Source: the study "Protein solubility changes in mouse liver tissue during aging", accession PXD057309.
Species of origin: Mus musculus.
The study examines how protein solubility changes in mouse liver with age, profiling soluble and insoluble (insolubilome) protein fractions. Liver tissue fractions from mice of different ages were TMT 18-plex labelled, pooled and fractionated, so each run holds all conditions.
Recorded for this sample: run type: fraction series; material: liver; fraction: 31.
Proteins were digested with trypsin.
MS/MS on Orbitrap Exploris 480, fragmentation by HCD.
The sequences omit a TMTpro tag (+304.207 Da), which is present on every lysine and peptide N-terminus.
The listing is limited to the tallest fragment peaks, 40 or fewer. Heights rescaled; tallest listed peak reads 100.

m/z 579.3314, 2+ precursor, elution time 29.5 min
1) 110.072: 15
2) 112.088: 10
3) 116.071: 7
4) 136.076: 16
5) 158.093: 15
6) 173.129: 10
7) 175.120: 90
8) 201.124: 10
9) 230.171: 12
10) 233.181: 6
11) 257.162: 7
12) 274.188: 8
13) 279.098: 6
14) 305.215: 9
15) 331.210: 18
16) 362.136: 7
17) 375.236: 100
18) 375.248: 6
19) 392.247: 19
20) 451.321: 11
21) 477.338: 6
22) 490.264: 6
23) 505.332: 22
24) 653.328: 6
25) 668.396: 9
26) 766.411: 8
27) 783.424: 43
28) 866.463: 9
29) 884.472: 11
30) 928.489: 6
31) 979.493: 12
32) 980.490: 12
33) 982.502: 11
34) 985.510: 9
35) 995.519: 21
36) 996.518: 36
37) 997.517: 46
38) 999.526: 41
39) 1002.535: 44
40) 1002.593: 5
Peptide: SIYDTVR
How sure: high
Calculated mass: 1156.6413 Da; Precursor mass error: +6.0 ppm; Bonds covered: 6 of 6; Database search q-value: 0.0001; Species: Mus musculus; Observed mass: 1156.648 Da
Peak labels: 175.120 y1; 274.188 y2; 375.236 y3; 490.264 y4; 653.328 y5; 766.411 y6; 392.247 b1; 505.332 b2; 668.396 b3; 783.424 b4; 884.472 b5; 158.093 y1-NH3; 257.162 y2-NH3; 866.463 b5-H2O; 477.338 a2; 173.129 internal TV-CO; 201.124 internal TV; 279.098 internal YD; 112.088 immonium R-NH3; 136.076 immonium Y; 305.215 whole tag